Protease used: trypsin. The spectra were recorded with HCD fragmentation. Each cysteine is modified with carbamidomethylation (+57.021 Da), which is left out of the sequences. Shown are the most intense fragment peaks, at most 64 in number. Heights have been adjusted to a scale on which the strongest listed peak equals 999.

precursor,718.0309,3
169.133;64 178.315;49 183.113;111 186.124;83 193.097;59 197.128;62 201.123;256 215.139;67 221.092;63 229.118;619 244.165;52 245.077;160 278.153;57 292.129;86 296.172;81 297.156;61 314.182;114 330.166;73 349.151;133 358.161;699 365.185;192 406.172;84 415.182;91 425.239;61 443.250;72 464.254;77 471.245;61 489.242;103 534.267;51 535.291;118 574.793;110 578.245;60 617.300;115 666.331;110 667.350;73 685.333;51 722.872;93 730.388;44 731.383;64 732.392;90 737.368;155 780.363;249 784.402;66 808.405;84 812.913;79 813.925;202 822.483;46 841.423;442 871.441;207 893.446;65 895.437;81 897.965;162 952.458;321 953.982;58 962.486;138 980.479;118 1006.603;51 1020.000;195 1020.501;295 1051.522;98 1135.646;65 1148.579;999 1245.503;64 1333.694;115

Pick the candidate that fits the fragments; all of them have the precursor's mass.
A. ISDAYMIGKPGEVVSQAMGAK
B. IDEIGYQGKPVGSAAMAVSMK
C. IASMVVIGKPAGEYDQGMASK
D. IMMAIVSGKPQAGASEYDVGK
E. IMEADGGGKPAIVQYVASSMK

Option B. Totals of matched b and y ions: 2 for A, 23 for B, 1 for C, 1 for D and 3 for E.

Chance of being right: 99%
Peak assignments:
y2 +MK 278.153
y3 +S 365.185
y4 +V 464.254
y5 +A 535.291
y6 +M 666.331
y7 +A 737.368
y8 +A 808.405
y9 +S 895.437
y10 +G 952.458
y11 +V 1051.522
y12 +P 1148.579
y12 2+ 574.793
y14 +GK 1333.694
y14 2+ 667.350
y15 2+ +Q 731.383
y16 2+ +Y 812.913
y17 2+ +G 841.423
y18 2+ +I 897.965
y19 2+ +E 962.486
y20 2+ +D 1020.000
b2 +ID 229.118
b3 +E 358.161
b4 +I 471.245
y15-NH3 2+ 722.872
y19-NH3 2+ 953.982
a2 201.123
a3 330.166
a4 443.250
int(PV-CO) 169.133
int(GK) 186.124
int(GY-CO) 193.097
int(PV) 197.128
int(GY) 221.092
int(DE) 245.077
int(YQ) 292.129
int(QGK) 314.182
int(GYQ) 349.151
int(GYQG) 406.172
int(DEIG) 415.182
y20 2+ isotope 1020.501